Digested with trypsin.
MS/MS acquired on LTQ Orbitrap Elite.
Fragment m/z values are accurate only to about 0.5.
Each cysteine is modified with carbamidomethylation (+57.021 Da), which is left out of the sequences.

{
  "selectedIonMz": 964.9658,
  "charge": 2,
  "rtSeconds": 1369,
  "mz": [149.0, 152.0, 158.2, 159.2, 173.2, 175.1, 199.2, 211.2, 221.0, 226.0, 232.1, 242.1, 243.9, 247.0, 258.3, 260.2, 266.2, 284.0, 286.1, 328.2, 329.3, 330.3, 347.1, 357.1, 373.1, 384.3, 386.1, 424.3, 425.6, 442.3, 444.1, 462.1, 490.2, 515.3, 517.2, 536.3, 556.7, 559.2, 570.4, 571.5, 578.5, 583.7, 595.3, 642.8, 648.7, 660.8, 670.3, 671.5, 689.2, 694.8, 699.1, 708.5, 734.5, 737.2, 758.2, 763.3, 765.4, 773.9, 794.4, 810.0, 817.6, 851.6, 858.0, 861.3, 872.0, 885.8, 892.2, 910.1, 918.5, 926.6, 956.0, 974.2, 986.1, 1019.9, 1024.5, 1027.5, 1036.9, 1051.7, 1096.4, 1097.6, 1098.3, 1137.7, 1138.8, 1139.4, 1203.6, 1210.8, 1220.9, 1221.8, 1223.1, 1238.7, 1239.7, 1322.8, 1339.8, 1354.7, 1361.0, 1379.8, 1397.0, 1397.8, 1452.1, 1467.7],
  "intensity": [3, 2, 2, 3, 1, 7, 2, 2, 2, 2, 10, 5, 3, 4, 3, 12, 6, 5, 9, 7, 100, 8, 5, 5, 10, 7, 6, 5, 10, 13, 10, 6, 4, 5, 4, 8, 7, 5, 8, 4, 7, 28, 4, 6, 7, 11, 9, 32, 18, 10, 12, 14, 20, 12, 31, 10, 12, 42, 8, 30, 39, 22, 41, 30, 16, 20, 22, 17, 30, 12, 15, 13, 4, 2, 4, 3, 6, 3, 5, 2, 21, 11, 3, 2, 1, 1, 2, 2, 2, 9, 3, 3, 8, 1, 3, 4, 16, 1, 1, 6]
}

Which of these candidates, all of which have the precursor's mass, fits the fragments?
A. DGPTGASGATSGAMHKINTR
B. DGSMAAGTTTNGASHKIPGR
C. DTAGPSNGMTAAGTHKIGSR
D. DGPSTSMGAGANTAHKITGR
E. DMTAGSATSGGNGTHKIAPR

Option B: DGSMAAGTTTNGASHKIPGR. Matched fragment ions of the b and y series: 4 for A, 18 for B, 5 for C, 5 for D and 4 for E.

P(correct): 0.99
Marked peaks:
175.1,y1
329.3,y3
442.3,y4
570.4,y5
794.4,y7
1137.7,y11
1238.7,y12
1339.8,y13
670.3,y13++
1397.0,y14
699.1,y14++
1467.7,y15
734.5,y15++
173.2,b2
260.2,b3
462.1,b5
424.3,y4-H2O
1322.8,y13-NH3
1379.8,y14-NH3
242.1,b3-H2O
373.1,b4-H2O
444.1,b5-H2O
515.3,b6-H2O
671.5,b15-H2O++
232.1,y2 or a3
956.0,prec-H2O++
571.5,y5 M+1
1138.8,y11 M+1
1239.7,y12 M+1